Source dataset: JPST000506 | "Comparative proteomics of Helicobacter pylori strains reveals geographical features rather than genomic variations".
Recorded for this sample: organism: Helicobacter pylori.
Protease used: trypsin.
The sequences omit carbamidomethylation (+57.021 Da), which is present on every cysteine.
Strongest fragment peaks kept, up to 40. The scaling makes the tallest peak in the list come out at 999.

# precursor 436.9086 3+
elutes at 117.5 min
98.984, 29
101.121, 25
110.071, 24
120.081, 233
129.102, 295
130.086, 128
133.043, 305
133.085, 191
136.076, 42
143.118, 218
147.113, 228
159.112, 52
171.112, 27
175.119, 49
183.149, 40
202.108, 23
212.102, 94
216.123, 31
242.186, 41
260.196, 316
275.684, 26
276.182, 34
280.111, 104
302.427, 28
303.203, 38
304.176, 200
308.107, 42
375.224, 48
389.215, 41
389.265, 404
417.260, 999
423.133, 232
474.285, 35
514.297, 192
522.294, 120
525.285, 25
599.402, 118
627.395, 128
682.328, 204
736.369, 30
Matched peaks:
- 147.11: y1
- 260.20: y2
- 375.22: y3
- 522.29: y4
- 682.33: y5
- 304.18: b2
- 417.26: b3
- 627.40: b5
- 129.10: y1-18
- 130.09: y1-17
- 242.19: y2-18
- 276.18: a2
- 389.27: a3
- 599.40: a5
- 280.11: internal CF-28
- 308.11: internal CF
- 423.13: internal CFD
- 120.08: imm F
- 133.04: imm C(cam)
First choice: RFIPLCFDLK
Reliability: 99%
Close rivals: none
Modified residues: only the fixed ones | Chemical formula: C62H97N15O14S | Calculated monoisotopic mass: 1307.7060 Da | Precursor mass error: -1.6 ppm | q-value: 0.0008 | Order taken from the database: R1-F2, P4-L5